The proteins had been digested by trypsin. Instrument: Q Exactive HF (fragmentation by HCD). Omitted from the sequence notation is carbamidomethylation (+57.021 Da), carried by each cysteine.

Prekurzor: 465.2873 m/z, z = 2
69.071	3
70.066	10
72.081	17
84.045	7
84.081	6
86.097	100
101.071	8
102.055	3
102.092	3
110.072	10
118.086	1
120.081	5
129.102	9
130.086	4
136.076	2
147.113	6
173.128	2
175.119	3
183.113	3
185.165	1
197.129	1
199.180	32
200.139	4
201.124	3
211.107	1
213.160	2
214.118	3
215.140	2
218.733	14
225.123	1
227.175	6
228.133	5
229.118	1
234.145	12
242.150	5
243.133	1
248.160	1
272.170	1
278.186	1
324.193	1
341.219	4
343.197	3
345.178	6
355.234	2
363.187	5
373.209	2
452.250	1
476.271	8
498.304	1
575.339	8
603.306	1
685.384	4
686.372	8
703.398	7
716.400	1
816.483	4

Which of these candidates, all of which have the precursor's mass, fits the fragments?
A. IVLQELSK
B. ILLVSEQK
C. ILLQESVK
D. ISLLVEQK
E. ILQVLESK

E, sequence ILQVLESK. A count of matched b and y ions gives 5 for A, 4 for B, 4 for C, 3 for D and 9 for E.

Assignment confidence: almost certain
Peak labels:
147.11	y1
234.15	y2
363.19	y3
476.27	y4
575.34	y5
703.40	y6
816.48	y7
227.18	b2
355.23	b3
129.10	y1-H2O
130.09	y1-NH3
345.18	y3-H2O
685.38	y6-H2O
686.37	y6-NH3
343.20	y6-H2O^2
199.18	a2
185.17	internal-VL-CO
200.14	internal-QV-CO
213.16	internal-VL
215.14	internal-LE-CO
225.12	internal-LE-H2O
228.13	internal-QV
242.15	internal-LQ
243.13	internal-LE
341.22	internal-LQV
72.08	immonium V
84.05	immonium E-H2O
84.08	immonium K-NH3
86.10	immonium L/I
101.07	immonium Q
102.06	immonium E